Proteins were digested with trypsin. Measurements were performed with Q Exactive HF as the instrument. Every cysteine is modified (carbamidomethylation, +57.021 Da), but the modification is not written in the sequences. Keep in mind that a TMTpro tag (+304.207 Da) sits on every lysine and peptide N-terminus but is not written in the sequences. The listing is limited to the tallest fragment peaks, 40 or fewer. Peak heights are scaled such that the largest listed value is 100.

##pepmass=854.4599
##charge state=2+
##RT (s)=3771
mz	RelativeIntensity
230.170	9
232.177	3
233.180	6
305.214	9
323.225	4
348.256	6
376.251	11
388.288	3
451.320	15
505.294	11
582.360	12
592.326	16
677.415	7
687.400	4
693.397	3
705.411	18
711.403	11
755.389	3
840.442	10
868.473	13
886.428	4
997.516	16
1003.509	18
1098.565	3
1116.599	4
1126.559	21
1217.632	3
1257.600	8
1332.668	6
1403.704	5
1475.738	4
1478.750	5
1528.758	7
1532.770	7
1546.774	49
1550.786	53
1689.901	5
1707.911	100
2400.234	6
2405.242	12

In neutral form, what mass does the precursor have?
1706.905 Da, from (m/z − 1.00728) × 2.

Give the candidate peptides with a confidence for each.
  AESIYEEMK 0.99

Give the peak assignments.
y1+ (451.32), y2+ (582.36), y3+ (711.40), y4+ (840.44), y5+ (1003.51), y6+ (1116.60), y8+ (1332.67), b1+ (376.25), b2+ (505.29), b3+ (592.33), b4+ (705.41), b5+ (868.47), b6+ (997.52), b7+ (1126.56), b8+ (1257.60), y3-H2O+ (693.40), b4-H2O+ (687.40), a1+ (348.26), a4+ (677.42), a7+ (1098.57), p+ (1707.91), whole tag (305.21)

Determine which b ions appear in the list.
b1, b2, b3, b4, b5, b6, b7 and b8.